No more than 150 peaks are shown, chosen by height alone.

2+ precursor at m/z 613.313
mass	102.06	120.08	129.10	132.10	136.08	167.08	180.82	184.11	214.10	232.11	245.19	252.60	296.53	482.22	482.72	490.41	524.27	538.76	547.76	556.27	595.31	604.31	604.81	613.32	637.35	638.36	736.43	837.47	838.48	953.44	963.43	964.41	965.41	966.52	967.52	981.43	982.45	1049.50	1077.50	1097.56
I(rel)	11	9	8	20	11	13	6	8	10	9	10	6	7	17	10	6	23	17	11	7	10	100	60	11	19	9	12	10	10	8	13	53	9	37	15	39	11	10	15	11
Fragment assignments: y1 +I 132.10; y2 +I 245.19; y5 +GAE(na) 524.27; y6 +L 637.35; y7 +V 736.43; y8 +T 837.47; y9 +E 966.52; y10 +M 1097.56; b9 981.43; b9-H2O 963.43; b9-NH3 964.41; b10-NH3 1077.50; a2 232.11; a9 953.44; precursor-H2O++ 604.31; immonium E 102.06; precursor-H2O++ isotope 604.81; y6 isotope 638.36; b9-NH3 isotope 965.41; y9 isotope 967.52
Match: QMETVLGAEII + a sodium ion in place of a proton (+21.982 Da) (site open), probability 90%
From protein: Nicotinamidase/pyrazinamidase (SAMN02745219_00961, A0A1M6DL03) | Protein positions: 167-177

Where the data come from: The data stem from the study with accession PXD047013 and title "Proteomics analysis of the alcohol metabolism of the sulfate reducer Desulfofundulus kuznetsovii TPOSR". Sample organism: Desulfofundulus sp. TPOSR. Recorded for this sample: strain: TPOSR (DSM 110707); genome: GCF_011393055.1; material: cells; treatment: lactate (20 mM) as electron donor; time: mid-exponential phase. The digesting enzyme was trypsin. Tandem mass spectra were obtained on Orbitrap Exploris 480 by means of HCD fragmentation.